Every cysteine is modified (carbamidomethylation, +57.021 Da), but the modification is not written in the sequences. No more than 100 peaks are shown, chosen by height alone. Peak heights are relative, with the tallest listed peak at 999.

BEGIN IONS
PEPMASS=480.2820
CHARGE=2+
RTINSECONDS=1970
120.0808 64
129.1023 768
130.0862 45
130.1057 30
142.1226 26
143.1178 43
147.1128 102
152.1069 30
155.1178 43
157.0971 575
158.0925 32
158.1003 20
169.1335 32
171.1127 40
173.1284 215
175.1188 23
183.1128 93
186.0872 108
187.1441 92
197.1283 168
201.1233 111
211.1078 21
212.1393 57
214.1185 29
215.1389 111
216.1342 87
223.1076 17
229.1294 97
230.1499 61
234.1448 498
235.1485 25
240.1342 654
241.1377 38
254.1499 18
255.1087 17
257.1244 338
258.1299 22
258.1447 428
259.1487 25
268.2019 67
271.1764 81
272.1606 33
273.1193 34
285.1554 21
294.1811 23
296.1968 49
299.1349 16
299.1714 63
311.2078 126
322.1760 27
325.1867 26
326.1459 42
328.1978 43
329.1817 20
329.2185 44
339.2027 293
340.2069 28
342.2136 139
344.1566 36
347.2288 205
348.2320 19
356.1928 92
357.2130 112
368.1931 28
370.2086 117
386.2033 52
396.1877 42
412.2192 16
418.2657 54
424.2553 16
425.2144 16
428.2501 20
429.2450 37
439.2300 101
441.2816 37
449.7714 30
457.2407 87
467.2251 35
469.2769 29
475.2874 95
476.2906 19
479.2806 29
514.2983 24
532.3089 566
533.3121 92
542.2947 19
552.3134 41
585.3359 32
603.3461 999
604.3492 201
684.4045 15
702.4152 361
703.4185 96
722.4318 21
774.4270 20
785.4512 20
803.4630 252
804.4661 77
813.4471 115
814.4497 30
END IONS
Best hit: (+43.01)-LTVAGGAISK, 99%
Molecular formula: C41H74N12O14 | Theoretical neutral mass: 958.5447 Da | Mass error: +4.9 ppm | Share of listed intensity explained: 77% | Protein: Titin (TTN, Q8WZ42) | Position in protein: 2615-2624 | Neutral mass: 958.549 Da | Residues the ladder does not order: none
Matched peaks: 147.11 = y1; 234.14 = y2; 347.23 = y3; 418.27 = y4; 475.29 = y5; 532.31 = y6; 603.35 = y7; 702.42 = y8; 803.46 = y9; 157.10 = b1; 258.14 = b2; 357.21 = b3; 428.25 = b4; 542.29 = b6; 813.45 = b9; 130.09 = y1-17; 216.13 = y2-18; 514.30 = y6-18; 585.34 = y7-18; 684.40 = y8-18; 785.45 = y9-18; 240.13 = b2-18; 339.20 = b3-18; 129.10 = a1; 230.15 = a2; 329.22 = a3; 143.12 = internal-VA-28; 171.11 = internal-VA; 173.13 = internal-TV-28; 183.11 = internal-TV-18; 186.09 = internal-AGG; 201.12 = internal-TV; 254.15 = internal-TVA-18; 257.12 = internal-AGGA; 272.16 = internal-TVA; 285.16 = internal-VAGG; 299.17 = internal-GGAI; 329.18 = internal-TVAG; 130.11 = a1 isotope; 158.10 = b1 isotope; 235.15 = y2 isotope; 241.14 = b2-18 isotope; 258.13 = internal-AGGA isotope; 259.15 = b2 isotope; 340.21 = b3-18 isotope; 348.23 = y3 isotope; 476.29 = y5 isotope; 533.31 = y6 isotope; 604.35 = y7 isotope; 703.42 = y8 isotope; 804.47 = y9 isotope; 814.45 = b9 isotope

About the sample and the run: The sample material stems from Homo sapiens. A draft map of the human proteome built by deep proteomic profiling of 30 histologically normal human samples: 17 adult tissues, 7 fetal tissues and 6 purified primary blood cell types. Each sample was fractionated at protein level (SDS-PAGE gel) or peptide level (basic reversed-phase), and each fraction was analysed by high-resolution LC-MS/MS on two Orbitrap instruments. Conditions of this sample: clinical group: histologically normal; time: adult; material: heart; extract: basic reversed-phase peptide fractionation; method: basic reversed-phase fractionation, LTQ Orbitrap Velos; fraction: 06. The digest was prepared with trypsin. How were the ions fragmented? By HCD.